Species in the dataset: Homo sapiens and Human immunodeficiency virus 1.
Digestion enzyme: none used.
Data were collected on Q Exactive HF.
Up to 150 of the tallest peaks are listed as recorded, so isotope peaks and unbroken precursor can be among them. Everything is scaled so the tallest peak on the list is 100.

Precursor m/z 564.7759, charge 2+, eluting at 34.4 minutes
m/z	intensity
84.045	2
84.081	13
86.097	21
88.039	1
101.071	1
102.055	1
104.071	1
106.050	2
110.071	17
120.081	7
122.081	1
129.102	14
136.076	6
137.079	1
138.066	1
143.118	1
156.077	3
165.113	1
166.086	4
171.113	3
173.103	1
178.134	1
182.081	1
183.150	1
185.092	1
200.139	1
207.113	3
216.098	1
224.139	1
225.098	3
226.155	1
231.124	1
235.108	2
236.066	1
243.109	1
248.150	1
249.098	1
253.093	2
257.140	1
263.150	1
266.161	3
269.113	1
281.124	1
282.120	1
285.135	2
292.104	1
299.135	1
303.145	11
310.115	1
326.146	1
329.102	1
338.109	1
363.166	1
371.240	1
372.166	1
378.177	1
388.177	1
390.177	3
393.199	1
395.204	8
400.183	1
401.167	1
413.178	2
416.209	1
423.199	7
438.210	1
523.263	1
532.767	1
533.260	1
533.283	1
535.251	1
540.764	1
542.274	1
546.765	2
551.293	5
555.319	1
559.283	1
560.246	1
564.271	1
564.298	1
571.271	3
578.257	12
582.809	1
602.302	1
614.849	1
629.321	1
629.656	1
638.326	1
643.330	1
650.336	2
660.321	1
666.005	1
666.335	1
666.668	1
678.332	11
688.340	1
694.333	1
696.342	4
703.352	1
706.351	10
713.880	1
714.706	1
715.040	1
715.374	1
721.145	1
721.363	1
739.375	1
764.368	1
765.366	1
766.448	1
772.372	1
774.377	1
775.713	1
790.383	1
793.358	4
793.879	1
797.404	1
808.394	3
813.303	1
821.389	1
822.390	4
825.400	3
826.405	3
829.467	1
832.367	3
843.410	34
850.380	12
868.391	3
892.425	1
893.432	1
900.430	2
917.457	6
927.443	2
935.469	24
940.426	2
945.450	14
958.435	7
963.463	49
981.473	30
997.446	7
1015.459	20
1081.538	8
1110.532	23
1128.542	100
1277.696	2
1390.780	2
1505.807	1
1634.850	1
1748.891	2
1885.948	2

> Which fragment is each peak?
y1 = 166.086 | y2 = 303.145 | y3 = 390.177 | y5 = 578.257 | y6 = 706.351 | y7 = 843.410 | y8 = 958.435 | y9 = 1015.459 | b2 = 171.113 | b4 = 423.199 | b5 = 551.293 | b6 = 638.326 | b7 = 739.375 | b8 = 826.405 | b9 = 963.463 | y2-18 = 285.135 | y3-18 = 372.166 | y5-18 = 560.246 | y6-18 = 688.340 | y7-18 = 825.400 | y8-18 = 940.426 | y9-18 = 997.446 | b5-18 = 533.283 | b7-18 = 721.363 | b8-18 = 808.394 | b9-18 = 945.450 | a2 = 143.118 | a4 = 395.204 | a9 = 935.469 | p = 1128.542 | int SH = 225.098 | int DH = 253.093 | int HK = 266.161 | int GDH = 310.115 | int TSH = 326.146 | int STSH = 413.178 | int GDHK = 438.210 | imm. K-17 = 84.081 | imm. L/I = 86.097 | imm. D = 88.039 | imm. H = 110.071 | imm. F = 120.081

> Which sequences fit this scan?
IGDHKSTSHF, probability 99%

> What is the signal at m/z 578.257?
The signal at m/z 578.257 corresponds to y5, namely the last 5 residues (STSHF), charge 1+.

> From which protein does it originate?
Small acidic protein (SMAP, O00193, Homo sapiens), residues 58 to 67.